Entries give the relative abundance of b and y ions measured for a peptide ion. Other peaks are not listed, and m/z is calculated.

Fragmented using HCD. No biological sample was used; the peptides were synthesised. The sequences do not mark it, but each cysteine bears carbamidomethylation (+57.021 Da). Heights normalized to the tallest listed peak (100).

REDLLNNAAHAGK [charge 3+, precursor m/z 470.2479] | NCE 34
mz[147.1128]=6 (y1),
mz[204.1343]=6 (y2),
mz[206.6188]=4 (y4^2+),
mz[242.1373]=2 (y5^2+),
mz[257.6346]=1 (b4^2+),
mz[275.1714]=17 (y3),
mz[277.6559]=2 (y6^2+),
mz[286.1510]=3 (b2),
mz[314.1767]=1 (b5^2+),
mz[334.6774]=1 (y7^2+),
mz[371.1981]=1 (b6^2+),
mz[391.6988]=1 (y8^2+),
mz[401.1779]=75 (b3),
mz[412.2303]=20 (y4),
mz[428.2196]=2 (b7^2+),
mz[463.7382]=2 (b8^2+),
mz[483.2674]=25 (y5),
mz[514.2620]=100 (b4),
mz[554.3045]=15 (y6),
mz[567.7861]=2 (b10^2+),
mz[627.3461]=37 (b5),
mz[631.8154]=1 (b12^2+),
mz[668.3475]=13 (y7),
mz[741.3890]=29 (b6),
mz[782.3904]=14 (y8),
mz[855.4319]=10 (b7),
mz[895.4744]=1 (y9),
mz[926.4690]=2 (b8),
mz[997.5061]=5 (b9)

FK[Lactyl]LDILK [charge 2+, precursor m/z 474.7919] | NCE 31
mz[147.1128]=84 (y1),
mz[260.1969]=40 (y2),
mz[288.6550]=1 (b4^2+),
mz[348.1918]=50 (b2),
mz[373.2809]=24 (y3),
mz[461.2758]=13 (b3),
mz[488.3079]=17 (y4),
mz[576.3028]=35 (b4),
mz[601.3920]=100 (y5),
mz[689.3868]=8 (b5),
mz[801.5081]=42 (y6)

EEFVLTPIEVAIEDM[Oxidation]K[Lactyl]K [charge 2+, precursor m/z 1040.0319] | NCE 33
mz[147.1128]=8 (y1),
mz[259.0925]=95 (b2),
mz[347.2289]=12 (y2),
mz[406.1609]=80 (b3),
mz[494.2643]=17 (y3),
mz[505.2293]=27 (b4),
mz[609.2913]=29 (y4),
mz[738.3339]=29 (y5),
mz[851.4179]=23 (y6),
mz[922.4550]=35 (y7),
mz[1021.5234]=16 (y8),
mz[1150.5660]=18 (y9),
mz[1360.7029]=100 (y11),
mz[1461.7505]=33 (y12),
mz[1574.8346]=16 (y13)

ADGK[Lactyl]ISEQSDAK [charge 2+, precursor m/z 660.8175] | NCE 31
mz[147.1128]=17 (y1),
mz[187.0713]=13 (b2),
mz[218.1499]=17 (y2),
mz[244.0928]=3 (b3),
mz[333.1768]=9 (y3),
mz[387.1874]=2 (b7^2+),
mz[420.2089]=11 (y4),
mz[439.2167]=1 (y8^2+),
mz[444.2089]=37 (b4),
mz[539.2748]=8 (y9^2+),
mz[548.2675]=14 (y5),
mz[557.2930]=4 (b5),
mz[567.7855]=1 (y10^2+),
mz[677.3101]=10 (y6),
mz[764.3421]=100 (y7),
mz[773.3676]=1 (b7),
mz[877.4261]=91 (y8),
mz[1077.5422]=1 (y9),
mz[1134.5637]=7 (y10),
mz[1249.5907]=1 (y11)

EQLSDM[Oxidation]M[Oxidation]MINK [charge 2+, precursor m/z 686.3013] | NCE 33
mz[147.1128]=54 (y1),
mz[258.1085]=100 (b2),
mz[261.1557]=100 (y2),
mz[371.1925]=7 (b3),
mz[374.2398]=34 (y3),
mz[400.1792]=5 (y6^2+),
mz[457.6927]=4 (y7^2+),
mz[505.2803]=16 (y4),
mz[799.3511]=9 (y6),
mz[914.3781]=9 (y7),
mz[1001.4100]=25 (y8),
mz[1114.4941]=5 (y9)